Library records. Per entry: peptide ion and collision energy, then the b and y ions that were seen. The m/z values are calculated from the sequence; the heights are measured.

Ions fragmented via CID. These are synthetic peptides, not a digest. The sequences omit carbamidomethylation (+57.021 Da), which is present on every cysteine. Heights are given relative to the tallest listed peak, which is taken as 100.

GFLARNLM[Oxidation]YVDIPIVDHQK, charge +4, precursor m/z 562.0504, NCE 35
205.097	27	b2
247.141	1	y6 3+
264.132	1	y4 2+
273.163	10	b5 2+
275.171	1	y2
313.666	1	y5 2+
318.181	16	b3
330.185	1	b6 2+
370.208	1	y6 2+
386.727	5	b7 2+
388.552	2	y10 3+
389.218	4	b4
412.230	3	y3
418.735	25	y7 2+
442.907	15	y11 3+
460.245	17	b8 2+
475.277	17	y8 2+
491.918	12	y12 3+
527.257	4	y4
529.613	15	y13 3+
532.790	30	y9 2+
541.776	15	b9 2+
545.319	5	b5
567.627	1	y14 3+
582.325	17	y10 2+
591.310	6	b10 2+
619.661	40	y15 3+
626.326	8	y5
643.340	100	y16 3+
648.824	2	b11 2+
657.677	8	b17 3+
659.362	11	b6
663.856	76	y11 2+
705.366	7	b12 2+
737.374	34	y12 2+
753.892	1	b13 2+
772.446	4	b7
793.916	3	y13 2+
810.434	1	b14 2+
836.462	15	y7
850.937	1	y14 2+
917.482	1	b16 2+
919.482	3	b8
949.547	1	y8
964.507	1	y16 2+
1064.573	2	y9
1082.545	1	b9
1094.583	1	y18 2+
1163.642	1	y10
1181.614	1	b10
1409.725	1	b12

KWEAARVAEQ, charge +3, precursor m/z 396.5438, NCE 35
147.076	6	y1
158.094	1	b2 2+
222.616	1	b3 2+
258.134	4	b4 2+
276.119	2	y2
293.653	2	b5 2+
315.182	1	b2
337.185	1	y6 2+
347.156	1	y3
371.703	4	b6 2+
372.704	1	y7 2+
421.238	6	b7 2+
437.225	1	y8 2+
444.224	1	b3
446.225	1	y4
456.756	36	b8 2+
515.261	2	b4
521.277	100	b9 2+
530.265	8	y9 2+
586.298	6	b5
602.326	1	y5
673.363	1	y6
742.399	1	b6
744.400	1	y7
841.468	1	b7
873.442	1	y8
912.505	1	b8

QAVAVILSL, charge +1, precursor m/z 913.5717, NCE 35
299.171	4	b3
332.218	1	y3
370.208	9	b4
445.302	2	y4
469.277	22	b5
544.370	4	y5
582.361	60	b6
615.408	5	y6
695.445	91	b7
714.476	6	y7
782.477	100	b8

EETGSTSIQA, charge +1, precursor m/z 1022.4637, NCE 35
331.198	2	y3
360.140	2	b3
418.230	6	y4
504.194	3	b5
519.277	21	y5
605.241	19	b6
606.309	5	y6
663.331	16	y7
692.273	21	b7
764.378	51	y8
805.357	97	b8
893.421	3	y9
933.416	100	b9

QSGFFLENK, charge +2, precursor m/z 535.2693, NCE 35
216.098	6	b2
252.145	1	y4 2+
261.156	26	y2
273.119	1	b3
325.679	1	y5 2+
390.198	54	y3
399.213	4	y6 2+
420.188	4	b4
427.724	6	y7 2+
471.240	2	y8 2+
503.282	62	y4
567.256	3	b5
650.351	100	y5
680.340	4	b6
797.419	5	y6
809.383	7	b7
854.441	26	y7
923.426	2	b8
941.473	3	y8

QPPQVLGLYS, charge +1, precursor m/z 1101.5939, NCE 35
323.171	2	b3
382.197	1	y3
439.219	1	y4
451.230	1	b4
550.298	4	b5
552.303	11	y5
651.371	7	y6
663.382	16	b6
720.404	6	b7
779.430	1	y7
833.488	65	b8
876.483	67	y8
973.535	16	y9
996.551	100	b9

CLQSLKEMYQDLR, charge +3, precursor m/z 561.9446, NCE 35
175.119	3	y1
202.119	1	y3 2+
266.148	8	y4 2+
274.122	13	b2
288.203	49	y2
347.680	9	y5 2+
402.181	13	b3
403.230	14	y3
413.200	6	y6 2+
430.221	14	b7 2+
489.213	10	b4
495.741	13	b8 2+
531.289	36	y4
541.769	16	y8 2+
577.273	5	b9 2+
598.311	15	y9 2+
602.297	8	b5
641.827	55	y10 2+
694.352	29	y5
698.815	37	b11 2+
705.856	100	y11 2+
730.392	4	b6
755.357	3	b12 2+
762.398	5	y12 2+
825.392	7	y6
859.434	6	b7
954.435	3	y7
990.475	7	b8
1153.538	4	b9
1281.597	1	b10

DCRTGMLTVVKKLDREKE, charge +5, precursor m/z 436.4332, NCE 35
148.060	18	y1
203.103	4	y3 2+
216.587	16	b3 2+
226.114	5	y5 3+
267.110	11	b4 2+
276.065	18	b2
276.155	18	y2
281.153	20	y4 2+
295.621	13	b5 2+
306.507	9	y7 3+
338.667	7	y5 2+
349.205	9	y8 3+
361.141	15	b6 2+
382.228	10	y9 3+
395.209	9	y6 2+
405.198	15	y3
415.250	63	y10 3+
417.683	66	b7 2+
421.218	73	b11 3+
432.166	1	b3
459.256	30	y7 2+
468.207	36	b8 2+
517.742	42	b9 2+
523.304	40	y8 2+
533.214	19	b4
539.953	20	b14 3+
549.315	100	y14 3+
561.299	14	y4
567.276	4	b10 2+
572.838	52	y9 2+
582.998	46	y15 3+
590.235	24	b5
591.987	10	b15 3+
622.372	56	y10 2+
631.323	4	b11 2+
635.001	4	b16 3+
635.031	4	y16 3+
672.896	46	y11 2+
676.326	3	y5
677.699	6	b17 3+
688.375	3	y17 3+
695.371	2	b12 2+
721.276	16	b6
729.438	34	y12 2+
751.913	1	b13 2+
789.410	3	y6
794.958	3	y13 2+
809.426	1	b14 2+
823.469	2	y14 2+
834.360	1	b7
887.477	1	b15 2+
917.505	2	y7
935.407	1	b8
1016.046	1	b17 2+
1133.544	1	b10
1243.737	1	y10

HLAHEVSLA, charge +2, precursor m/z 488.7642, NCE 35
203.139	9	y2
230.127	1	b4 2+
251.150	8	b2
290.171	7	y3
294.648	12	b5 2+
322.187	1	b3
328.174	1	y6 2+
344.182	50	b6 2+
387.698	100	b7 2+
389.239	4	y4
420.235	1	y8 2+
444.240	98	b8 2+
459.246	6	b4
518.282	2	y5
588.289	11	b5
655.341	1	y6
687.357	42	b6
726.378	9	y7
774.389	24	b7
839.462	3	y8
887.473	1	b8